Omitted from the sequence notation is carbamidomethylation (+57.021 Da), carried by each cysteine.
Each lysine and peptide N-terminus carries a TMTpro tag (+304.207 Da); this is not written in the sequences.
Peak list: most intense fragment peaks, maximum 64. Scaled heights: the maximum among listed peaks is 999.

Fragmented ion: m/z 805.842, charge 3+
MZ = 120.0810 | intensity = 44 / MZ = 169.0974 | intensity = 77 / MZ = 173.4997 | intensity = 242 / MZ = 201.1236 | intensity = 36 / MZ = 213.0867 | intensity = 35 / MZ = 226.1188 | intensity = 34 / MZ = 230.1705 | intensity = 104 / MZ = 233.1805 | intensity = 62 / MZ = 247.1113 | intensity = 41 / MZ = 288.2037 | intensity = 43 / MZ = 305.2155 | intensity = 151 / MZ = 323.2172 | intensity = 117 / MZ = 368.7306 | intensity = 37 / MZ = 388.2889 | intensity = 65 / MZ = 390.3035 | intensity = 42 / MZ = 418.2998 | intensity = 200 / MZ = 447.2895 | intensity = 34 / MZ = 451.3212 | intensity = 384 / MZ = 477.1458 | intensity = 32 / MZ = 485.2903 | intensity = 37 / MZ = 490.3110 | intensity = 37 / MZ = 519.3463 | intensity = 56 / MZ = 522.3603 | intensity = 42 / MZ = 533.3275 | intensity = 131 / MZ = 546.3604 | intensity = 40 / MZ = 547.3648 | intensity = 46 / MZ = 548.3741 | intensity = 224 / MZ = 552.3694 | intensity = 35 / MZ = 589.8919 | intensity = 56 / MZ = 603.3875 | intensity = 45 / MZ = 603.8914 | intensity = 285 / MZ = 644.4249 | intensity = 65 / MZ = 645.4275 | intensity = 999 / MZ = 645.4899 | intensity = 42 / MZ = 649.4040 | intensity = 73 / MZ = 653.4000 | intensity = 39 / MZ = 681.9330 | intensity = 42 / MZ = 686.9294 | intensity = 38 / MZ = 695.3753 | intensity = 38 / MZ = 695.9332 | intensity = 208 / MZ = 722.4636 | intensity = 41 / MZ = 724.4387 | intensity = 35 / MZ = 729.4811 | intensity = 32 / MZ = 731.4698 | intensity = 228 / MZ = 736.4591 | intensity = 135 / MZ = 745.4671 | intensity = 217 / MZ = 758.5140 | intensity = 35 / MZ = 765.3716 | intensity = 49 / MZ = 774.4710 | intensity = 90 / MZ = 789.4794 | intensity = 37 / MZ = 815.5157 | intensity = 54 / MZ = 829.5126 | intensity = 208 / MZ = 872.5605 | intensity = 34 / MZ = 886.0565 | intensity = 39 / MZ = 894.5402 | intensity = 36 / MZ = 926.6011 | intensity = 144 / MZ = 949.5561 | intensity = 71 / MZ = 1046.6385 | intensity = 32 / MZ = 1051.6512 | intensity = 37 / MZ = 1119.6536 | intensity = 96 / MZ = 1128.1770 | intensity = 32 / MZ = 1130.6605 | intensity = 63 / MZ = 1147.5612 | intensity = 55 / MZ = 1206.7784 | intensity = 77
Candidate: LDLQKPSVPAIPPK
ID confidence: almost certain, 99%
PTMs: only the fixed ones
Share of listed intensity explained: 62%
Bond coverage: 10 of 13
Species: Mus musculus
Observed mass: 2414.504 Da
Order not shown by the fragments: L3-Q4, P6-S7, P9-A10
Explained peaks:
  169.0974 int. PA
  305.2155 tag ion
  323.2172 y3 2+
  390.3035 a1
  418.2998 b1
  451.3212 y1
  533.3275 b2
  548.3741 y2
  603.8914 b5 2+
  645.4275 y3
  686.9294 b7-H2O 2+
  695.9332 b7 2+
  736.4591 b8-H2O 2+
  745.4671 b8 2+
  758.5140 y4
  774.4710 b4
  789.4794 int. DLQK
  829.5126 b10 2+
  886.0565 b11 2+
  926.6011 y6
  1206.7784 b5

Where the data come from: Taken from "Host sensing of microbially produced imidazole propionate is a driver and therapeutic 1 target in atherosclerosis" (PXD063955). organism=Mus musculus. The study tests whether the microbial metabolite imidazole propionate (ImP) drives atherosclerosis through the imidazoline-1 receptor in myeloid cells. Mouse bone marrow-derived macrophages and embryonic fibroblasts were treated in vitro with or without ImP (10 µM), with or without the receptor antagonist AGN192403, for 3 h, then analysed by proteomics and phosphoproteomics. For digestion, trypsin was used. Mass spectrometer Orbitrap Fusion, fragmentation HCD.